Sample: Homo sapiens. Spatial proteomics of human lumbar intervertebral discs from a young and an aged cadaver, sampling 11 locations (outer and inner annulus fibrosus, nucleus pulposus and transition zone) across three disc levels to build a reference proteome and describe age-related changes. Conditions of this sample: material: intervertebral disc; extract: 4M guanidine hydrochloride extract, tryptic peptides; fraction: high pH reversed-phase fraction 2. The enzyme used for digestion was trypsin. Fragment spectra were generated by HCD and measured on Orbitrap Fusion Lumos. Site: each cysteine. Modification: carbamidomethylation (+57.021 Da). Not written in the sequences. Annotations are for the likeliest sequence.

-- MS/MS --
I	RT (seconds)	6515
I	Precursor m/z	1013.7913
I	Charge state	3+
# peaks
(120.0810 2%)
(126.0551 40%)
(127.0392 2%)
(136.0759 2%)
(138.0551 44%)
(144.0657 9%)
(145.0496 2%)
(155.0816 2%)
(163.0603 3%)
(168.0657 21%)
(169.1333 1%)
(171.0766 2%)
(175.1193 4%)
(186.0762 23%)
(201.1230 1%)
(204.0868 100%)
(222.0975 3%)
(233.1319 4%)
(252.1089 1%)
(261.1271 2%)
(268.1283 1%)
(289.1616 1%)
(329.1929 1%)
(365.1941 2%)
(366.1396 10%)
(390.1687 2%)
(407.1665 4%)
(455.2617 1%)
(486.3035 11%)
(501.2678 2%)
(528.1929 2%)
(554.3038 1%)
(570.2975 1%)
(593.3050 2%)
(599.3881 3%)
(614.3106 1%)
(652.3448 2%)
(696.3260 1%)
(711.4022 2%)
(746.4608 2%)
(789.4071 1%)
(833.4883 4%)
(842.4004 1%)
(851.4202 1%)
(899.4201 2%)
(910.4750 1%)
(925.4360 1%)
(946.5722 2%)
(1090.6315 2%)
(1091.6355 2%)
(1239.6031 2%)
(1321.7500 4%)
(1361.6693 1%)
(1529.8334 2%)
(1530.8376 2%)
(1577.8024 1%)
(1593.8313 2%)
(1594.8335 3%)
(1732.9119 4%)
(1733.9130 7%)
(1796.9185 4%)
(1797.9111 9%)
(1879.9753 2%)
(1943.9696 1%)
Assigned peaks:
mz,ion
204.09,oxonium HexNAc
138.06,oxonium HexNAc fragment
186.08,oxonium HexNAc-H2O
168.07,oxonium HexNAc-2H2O
486.30,y4
366.14,oxonium HexHexNAc
144.07,oxonium HexNAc fragment
233.13,a2
833.49,y7
175.12,y1
1796.92,Y1
1594.83,Y0 M+1
599.39,y5
120.08,Imm-F
528.19,oxonium Hex2HexNAc
1091.64,y10 M+1
1593.83,Y0
946.57,y8
1090.63,y10
746.46,y6
261.13,b2
390.17,b3
201.12,int SL
Top hit: M(ox)IENGSLSFLPTLR plus an N-glycan near 1445 Da; its composition is open, taking the precursor as the M+1 isotope peak (fairly high)
Precursor neutral mass: 3038.352 Da